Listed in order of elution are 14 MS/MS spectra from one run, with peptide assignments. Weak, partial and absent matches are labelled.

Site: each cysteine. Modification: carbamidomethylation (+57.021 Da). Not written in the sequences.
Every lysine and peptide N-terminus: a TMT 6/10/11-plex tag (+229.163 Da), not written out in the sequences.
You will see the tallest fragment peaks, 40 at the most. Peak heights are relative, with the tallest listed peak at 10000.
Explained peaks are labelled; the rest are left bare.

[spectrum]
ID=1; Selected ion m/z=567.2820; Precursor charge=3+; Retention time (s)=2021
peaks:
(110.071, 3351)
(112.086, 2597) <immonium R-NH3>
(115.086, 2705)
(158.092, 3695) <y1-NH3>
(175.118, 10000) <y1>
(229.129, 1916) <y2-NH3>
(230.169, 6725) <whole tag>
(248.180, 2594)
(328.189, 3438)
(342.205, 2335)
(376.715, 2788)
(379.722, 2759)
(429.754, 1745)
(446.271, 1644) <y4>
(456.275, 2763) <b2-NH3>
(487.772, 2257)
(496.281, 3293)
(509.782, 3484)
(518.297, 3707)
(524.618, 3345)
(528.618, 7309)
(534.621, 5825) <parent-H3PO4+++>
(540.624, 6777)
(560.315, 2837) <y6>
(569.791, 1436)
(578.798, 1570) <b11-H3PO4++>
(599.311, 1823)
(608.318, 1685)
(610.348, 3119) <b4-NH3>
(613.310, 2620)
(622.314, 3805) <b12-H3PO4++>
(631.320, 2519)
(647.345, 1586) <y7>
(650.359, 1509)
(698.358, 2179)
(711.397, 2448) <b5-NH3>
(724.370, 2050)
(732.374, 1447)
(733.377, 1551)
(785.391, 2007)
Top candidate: SRPGTASS[+79.9663]SGGSIAR
Confidence: weak
Also possible: SRPGTAS[+79.9663]SSGGSIAR (very weak); SRPGT[+79.9663]ASSSGGSIAR (very weak)
Protein's organism: Homo sapiens

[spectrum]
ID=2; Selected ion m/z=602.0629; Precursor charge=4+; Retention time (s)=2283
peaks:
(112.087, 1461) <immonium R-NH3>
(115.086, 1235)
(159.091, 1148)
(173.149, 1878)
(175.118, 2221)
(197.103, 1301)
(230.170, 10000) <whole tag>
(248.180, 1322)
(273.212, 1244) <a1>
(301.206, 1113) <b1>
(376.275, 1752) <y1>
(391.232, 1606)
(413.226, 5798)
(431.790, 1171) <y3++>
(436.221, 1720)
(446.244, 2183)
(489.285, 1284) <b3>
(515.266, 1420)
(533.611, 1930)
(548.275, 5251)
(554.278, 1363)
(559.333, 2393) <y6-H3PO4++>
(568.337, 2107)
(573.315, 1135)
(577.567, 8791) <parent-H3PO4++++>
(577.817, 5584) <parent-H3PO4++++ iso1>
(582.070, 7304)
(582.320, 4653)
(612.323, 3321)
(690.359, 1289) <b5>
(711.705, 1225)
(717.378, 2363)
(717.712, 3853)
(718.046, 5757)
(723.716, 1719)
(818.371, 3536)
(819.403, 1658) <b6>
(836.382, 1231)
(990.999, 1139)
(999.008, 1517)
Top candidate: ASTNSETNRGES[+79.9663]EKK
Confidence: moderate
Also possible: ASTNSET[+79.9663]NRGESEKK (very weak)
Protein's organism: Homo sapiens

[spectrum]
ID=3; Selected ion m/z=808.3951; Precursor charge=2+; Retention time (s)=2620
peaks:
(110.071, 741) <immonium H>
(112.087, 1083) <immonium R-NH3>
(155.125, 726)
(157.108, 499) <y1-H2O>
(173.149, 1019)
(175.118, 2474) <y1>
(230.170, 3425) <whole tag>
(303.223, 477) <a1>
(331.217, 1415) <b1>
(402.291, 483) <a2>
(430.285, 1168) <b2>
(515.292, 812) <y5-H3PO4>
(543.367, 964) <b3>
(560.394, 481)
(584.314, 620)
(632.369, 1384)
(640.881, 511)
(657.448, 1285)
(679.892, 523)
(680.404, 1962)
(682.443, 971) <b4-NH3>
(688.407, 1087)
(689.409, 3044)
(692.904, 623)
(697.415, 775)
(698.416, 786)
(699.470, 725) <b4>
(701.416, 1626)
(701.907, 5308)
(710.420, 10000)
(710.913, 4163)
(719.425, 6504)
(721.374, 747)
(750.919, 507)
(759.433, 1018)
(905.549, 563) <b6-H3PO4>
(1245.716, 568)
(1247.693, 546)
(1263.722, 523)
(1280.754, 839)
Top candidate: TVLRHS[+79.9663]GSLT[+79.9663]R
Confidence: weak
Also possible: TVLRHS[+79.9663]GS[+79.9663]LTR (weak)
Protein's organism: Homo sapiens

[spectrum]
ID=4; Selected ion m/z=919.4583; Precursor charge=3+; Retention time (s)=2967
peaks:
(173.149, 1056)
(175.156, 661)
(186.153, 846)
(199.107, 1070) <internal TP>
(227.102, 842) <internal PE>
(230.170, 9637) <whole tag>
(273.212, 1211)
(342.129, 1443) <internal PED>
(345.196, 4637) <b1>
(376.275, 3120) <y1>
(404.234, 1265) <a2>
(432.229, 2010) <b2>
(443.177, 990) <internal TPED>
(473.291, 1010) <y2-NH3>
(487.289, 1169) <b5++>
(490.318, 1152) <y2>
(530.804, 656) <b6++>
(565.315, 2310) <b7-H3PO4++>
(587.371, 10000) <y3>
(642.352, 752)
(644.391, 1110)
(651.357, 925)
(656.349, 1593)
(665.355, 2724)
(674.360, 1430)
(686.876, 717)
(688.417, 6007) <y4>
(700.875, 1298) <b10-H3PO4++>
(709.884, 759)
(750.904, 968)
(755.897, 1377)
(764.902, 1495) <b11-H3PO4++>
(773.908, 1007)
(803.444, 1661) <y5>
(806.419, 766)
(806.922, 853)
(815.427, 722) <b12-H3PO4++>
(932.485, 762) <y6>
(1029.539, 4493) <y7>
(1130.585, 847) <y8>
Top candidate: DSPSKSS[+79.9663]AEAQTPEDTPNK
Confidence: strong
Also possible: DSPSKS[+79.9663]SAEAQTPEDTPNK (very weak); DSPSKSSAEAQT[+79.9663]PEDTPNK (very weak)
Calculated monoisotopic mass: 2755.3522 Da
Error: +0.3 ppm
Bonds covered: 12 of 18
Protein's organism: Homo sapiens

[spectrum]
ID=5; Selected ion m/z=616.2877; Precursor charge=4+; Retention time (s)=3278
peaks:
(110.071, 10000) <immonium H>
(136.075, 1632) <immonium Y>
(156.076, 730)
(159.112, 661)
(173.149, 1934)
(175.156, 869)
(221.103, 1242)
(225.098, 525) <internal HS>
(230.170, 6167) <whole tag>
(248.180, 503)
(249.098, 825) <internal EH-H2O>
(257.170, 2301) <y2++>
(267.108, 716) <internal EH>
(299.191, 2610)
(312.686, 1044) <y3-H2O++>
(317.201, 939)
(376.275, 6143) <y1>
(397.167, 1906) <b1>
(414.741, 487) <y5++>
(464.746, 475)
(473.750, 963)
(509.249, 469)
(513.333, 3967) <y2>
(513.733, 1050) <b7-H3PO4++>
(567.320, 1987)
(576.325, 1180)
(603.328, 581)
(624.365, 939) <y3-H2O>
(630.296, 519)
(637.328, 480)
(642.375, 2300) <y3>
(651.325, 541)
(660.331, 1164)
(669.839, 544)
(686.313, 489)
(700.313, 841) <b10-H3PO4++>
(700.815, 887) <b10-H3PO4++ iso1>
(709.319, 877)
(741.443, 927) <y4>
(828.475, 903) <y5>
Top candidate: S[+79.9663]PYGSRS[+79.9663]PFEHSVEHK
Confidence: moderate
Also possible: S[+79.9663]PYGS[+79.9663]RSPFEHSVEHK (very weak); S[+79.9663]PY[+79.9663]GSRSPFEHSVEHK (very weak)
Protein's organism: Homo sapiens

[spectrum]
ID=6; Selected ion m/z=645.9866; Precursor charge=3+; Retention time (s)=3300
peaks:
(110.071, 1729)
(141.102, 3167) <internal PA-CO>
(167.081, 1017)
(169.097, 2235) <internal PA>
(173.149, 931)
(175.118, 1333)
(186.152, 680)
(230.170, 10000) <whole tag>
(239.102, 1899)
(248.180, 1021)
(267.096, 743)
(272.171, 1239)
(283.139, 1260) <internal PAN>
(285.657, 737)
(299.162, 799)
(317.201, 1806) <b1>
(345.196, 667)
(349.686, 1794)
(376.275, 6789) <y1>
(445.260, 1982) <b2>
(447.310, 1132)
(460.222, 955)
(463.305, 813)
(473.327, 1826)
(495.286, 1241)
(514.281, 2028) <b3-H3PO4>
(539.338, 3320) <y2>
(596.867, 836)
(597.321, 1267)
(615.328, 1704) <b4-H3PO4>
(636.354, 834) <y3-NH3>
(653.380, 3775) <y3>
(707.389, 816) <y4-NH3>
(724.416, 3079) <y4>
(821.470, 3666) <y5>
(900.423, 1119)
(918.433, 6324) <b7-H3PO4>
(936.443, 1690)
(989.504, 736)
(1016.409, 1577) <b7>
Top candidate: SQS[+79.9663]TTSDVPANYK
Confidence: moderate
Also possible: SQST[+79.9663]TSDVPANYK (very weak); SQSTT[+79.9663]SDVPANYK (very weak); SQSTTS[+79.9663]DVPANYK (very weak)
Protein's organism: Homo sapiens

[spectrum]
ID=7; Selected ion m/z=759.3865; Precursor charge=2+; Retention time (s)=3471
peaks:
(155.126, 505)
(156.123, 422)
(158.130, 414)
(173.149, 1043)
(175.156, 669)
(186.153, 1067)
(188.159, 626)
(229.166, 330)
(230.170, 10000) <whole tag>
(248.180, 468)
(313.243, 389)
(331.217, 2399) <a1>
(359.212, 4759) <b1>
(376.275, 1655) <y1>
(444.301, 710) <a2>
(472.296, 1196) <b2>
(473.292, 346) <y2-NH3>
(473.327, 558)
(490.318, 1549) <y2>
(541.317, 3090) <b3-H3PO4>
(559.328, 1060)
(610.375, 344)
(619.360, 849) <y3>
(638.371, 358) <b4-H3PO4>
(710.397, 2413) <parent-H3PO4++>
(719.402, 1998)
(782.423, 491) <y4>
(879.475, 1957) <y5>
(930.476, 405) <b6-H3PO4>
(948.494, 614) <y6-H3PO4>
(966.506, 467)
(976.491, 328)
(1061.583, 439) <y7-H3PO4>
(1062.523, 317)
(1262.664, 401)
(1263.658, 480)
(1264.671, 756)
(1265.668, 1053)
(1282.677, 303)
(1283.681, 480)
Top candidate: EIS[+79.9663]PYENK
Confidence: very strong
Calculated monoisotopic mass: 1516.7580 Da
Error: +0.3 ppm
Bonds covered: 7 of 7
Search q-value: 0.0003
Protein's organism: Homo sapiens

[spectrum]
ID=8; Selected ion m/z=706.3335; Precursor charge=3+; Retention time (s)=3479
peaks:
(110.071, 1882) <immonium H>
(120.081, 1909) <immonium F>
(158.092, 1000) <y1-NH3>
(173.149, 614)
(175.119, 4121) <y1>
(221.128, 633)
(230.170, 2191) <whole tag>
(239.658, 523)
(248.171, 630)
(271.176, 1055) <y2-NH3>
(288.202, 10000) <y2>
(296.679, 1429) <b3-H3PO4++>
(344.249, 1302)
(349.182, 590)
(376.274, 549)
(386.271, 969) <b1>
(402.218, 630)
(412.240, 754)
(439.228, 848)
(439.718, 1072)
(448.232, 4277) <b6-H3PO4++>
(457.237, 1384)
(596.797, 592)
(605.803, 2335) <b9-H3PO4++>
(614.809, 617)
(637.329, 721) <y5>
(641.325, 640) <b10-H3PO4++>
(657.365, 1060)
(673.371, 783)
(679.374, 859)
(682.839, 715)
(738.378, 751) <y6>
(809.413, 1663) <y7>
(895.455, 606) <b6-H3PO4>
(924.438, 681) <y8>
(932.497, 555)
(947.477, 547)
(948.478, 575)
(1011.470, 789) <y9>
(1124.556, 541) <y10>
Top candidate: RHS[+79.9663]TSDLSDATFSDIR
Confidence: strong
Calculated monoisotopic mass: 2115.9789 Da
Error: -0.1 ppm
Bonds covered: 9 of 15
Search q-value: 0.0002
Protein's organism: Homo sapiens

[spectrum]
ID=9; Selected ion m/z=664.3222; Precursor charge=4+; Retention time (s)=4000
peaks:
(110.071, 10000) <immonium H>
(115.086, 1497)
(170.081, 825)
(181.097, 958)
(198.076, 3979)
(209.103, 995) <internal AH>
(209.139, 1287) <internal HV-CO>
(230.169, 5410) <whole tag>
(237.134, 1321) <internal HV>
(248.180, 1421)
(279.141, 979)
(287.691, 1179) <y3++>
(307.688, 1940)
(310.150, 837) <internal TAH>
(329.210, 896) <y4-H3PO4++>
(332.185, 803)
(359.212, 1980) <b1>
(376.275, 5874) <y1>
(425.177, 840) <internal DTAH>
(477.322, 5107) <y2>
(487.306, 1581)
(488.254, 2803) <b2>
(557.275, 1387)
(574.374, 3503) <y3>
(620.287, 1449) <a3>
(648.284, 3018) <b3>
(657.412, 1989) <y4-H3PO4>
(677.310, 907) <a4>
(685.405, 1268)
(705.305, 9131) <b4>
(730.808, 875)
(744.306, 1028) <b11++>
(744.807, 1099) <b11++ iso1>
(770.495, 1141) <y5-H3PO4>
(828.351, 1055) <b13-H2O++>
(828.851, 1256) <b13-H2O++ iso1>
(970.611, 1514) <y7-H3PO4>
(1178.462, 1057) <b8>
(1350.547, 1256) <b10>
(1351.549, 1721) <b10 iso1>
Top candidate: EECGPCTDTAHVSLIT[+79.9663]PTK
Confidence: very strong
Calculated monoisotopic mass: 2653.2535 Da
Error: +2.3 ppm
Bonds covered: 10 of 18
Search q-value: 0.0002
Protein's organism: Homo sapiens

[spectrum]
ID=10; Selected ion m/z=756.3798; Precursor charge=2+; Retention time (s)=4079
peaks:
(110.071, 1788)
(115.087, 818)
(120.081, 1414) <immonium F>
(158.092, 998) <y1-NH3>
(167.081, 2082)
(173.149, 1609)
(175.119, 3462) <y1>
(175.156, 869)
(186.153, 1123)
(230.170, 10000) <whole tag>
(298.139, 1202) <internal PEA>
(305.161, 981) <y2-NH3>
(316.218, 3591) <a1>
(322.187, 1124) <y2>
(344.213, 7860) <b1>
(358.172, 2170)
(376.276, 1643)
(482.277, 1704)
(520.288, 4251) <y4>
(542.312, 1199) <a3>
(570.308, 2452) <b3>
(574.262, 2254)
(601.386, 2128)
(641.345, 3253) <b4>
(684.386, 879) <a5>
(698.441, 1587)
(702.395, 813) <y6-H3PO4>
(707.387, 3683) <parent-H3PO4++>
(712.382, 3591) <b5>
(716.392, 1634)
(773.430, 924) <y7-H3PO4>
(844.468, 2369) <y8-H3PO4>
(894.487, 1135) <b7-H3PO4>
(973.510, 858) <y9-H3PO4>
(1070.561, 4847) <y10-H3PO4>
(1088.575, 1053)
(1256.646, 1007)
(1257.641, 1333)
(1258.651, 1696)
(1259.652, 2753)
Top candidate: NPEAALS[+79.9663]PTFR
Confidence: very strong
Calculated monoisotopic mass: 1510.7384 Da
Error: +4.4 ppm
Bonds covered: 7 of 10
Protein's organism: Homo sapiens

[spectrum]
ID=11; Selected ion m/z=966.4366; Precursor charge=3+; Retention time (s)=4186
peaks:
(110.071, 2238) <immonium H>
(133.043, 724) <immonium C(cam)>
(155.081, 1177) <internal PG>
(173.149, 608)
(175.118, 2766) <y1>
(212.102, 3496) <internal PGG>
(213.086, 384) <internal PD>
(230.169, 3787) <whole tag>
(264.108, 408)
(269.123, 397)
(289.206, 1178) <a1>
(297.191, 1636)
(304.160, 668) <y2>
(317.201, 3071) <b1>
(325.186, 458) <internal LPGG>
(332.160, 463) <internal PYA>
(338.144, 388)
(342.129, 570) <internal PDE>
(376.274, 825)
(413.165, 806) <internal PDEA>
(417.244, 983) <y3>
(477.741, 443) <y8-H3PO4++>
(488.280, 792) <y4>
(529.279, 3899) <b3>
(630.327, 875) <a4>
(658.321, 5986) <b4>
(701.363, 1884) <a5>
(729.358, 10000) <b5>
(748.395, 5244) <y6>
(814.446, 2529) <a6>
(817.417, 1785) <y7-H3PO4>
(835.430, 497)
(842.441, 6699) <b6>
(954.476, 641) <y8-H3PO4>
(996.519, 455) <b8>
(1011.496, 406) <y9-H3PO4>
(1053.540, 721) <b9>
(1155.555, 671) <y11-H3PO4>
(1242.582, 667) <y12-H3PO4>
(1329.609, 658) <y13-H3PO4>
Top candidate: SPDEALPGGLSGCSSGSGHS[+79.9663]PYALER
Confidence: very strong
Calculated monoisotopic mass: 2896.2902 Da
Error: -0.8 ppm
Bonds covered: 12 of 25
Protein's organism: Homo sapiens

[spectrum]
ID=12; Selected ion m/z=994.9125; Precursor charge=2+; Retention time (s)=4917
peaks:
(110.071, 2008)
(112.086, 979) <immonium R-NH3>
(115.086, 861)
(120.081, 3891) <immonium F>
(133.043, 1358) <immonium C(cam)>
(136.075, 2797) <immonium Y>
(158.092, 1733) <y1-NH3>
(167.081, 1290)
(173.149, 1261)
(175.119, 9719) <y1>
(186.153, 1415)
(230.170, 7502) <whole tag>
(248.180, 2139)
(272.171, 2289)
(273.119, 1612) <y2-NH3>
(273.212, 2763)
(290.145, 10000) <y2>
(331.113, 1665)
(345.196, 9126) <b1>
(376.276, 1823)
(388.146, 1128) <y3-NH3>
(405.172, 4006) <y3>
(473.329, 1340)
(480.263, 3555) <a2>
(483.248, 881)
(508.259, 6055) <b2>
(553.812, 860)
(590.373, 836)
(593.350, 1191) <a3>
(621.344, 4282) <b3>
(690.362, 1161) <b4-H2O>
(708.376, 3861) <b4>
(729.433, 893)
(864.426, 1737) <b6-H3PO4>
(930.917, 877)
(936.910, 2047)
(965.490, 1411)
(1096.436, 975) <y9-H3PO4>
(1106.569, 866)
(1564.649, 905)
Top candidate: DYLSSS[+79.9663]FLCSDDDR
Confidence: weak
Also possible: DYLSSSFLCS[+79.9663]DDDR (very weak); DYLSS[+79.9663]SFLCSDDDR (very weak)
Protein's organism: Homo sapiens

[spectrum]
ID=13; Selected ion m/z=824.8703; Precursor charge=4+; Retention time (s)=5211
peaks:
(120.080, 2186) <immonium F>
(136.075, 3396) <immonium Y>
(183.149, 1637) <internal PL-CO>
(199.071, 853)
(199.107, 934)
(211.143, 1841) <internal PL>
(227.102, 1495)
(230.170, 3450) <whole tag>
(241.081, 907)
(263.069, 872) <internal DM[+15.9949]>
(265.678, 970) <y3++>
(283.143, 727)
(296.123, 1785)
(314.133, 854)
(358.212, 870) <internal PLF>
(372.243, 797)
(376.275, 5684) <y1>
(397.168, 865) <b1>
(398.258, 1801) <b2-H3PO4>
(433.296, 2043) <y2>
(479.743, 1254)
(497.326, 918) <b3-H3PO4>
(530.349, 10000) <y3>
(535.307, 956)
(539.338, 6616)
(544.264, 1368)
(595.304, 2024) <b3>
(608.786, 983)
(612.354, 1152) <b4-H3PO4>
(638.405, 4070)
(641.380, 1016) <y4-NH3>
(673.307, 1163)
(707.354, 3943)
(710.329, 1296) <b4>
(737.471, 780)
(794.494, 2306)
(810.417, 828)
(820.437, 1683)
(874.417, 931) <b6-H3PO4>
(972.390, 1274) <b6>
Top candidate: S[+79.9663]VVDM[+15.9949]DLDDTDDGDDNAPLFYQPGK
Confidence: strong
Calculated monoisotopic mass: 3295.4521 Da
Error: -0.0 ppm
Bonds covered: 7 of 24
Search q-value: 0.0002
Protein's organism: Homo sapiens

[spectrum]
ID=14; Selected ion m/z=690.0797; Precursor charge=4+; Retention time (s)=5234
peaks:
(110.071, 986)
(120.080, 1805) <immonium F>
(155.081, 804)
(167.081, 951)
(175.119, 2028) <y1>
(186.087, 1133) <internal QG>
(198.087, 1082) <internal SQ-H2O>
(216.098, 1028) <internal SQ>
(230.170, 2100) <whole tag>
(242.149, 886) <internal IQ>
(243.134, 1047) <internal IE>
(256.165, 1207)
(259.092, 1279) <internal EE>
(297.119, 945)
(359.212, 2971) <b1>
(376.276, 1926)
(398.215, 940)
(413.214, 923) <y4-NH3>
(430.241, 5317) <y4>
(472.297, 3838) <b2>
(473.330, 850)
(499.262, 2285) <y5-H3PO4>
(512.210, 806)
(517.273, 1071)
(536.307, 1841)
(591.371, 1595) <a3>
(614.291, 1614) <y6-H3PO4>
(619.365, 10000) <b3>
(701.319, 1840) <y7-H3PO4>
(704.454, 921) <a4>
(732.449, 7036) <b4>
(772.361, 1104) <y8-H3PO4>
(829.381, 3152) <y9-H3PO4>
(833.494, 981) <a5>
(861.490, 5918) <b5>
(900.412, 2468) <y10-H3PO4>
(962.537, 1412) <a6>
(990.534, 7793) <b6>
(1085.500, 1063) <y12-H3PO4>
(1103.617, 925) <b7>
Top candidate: ELFIEEIQAGSQGQAGASDS[+79.9663]PSAR
Confidence: strong
Calculated monoisotopic mass: 2756.2857 Da
Error: +1.4 ppm
Bonds covered: 9 of 23
Protein's organism: Homo sapiens

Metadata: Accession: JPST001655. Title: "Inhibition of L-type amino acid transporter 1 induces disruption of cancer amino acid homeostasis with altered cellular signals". The material is from Homo sapiens. Experimental condition: material: biliary tract cancer cells; strain: KKU-100; time: 15 min; extract: Fe(III)-IMAC phosphopeptide enrichment. Enzyme used for proteolysis: trypsin. The mass spectrometer was Q Exactive.